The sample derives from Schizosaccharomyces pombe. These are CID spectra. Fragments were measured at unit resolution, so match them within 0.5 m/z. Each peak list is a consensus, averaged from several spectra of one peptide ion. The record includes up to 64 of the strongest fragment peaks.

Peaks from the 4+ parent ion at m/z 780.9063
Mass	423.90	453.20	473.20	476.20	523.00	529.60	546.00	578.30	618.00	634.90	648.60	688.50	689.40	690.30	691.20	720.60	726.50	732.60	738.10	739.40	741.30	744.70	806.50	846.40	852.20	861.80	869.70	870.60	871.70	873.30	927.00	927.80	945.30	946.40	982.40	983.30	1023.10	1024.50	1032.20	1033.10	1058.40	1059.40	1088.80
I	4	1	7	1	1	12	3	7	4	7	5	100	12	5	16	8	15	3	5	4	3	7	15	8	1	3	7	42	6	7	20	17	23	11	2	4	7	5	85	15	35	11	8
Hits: {"FGDPETQAVLPLLESDLAEIILAC(+57.02)VNHR": "highly likely"}
Modifications: carbamidomethylation on C24; Chemical formula: C138H222N36O44S; Theoretical neutral mass: 3119.5961 Da; Bonds covered: 7 of 27; Protein match: Bifunctional purine biosynthetic protein ADE1 (ade1, P20772); Location: 296-323; Species: Schizosaccharomyces pombe; Order not shown by the fragments: F1-E5, T6-A8, P11-L12, E14-I20, I21-R28
Ions assigned: 688.50: y18³⁺, 1032.20: y18²⁺, 870.60: y15²⁺, 1058.40: b10, 945.30: b9, 927.00: y16²⁺, 946.40: b9 13C, 1059.40: b10 13C, 1088.80: y19²⁺, 846.40: b8, 546.00: b5, 982.40: y8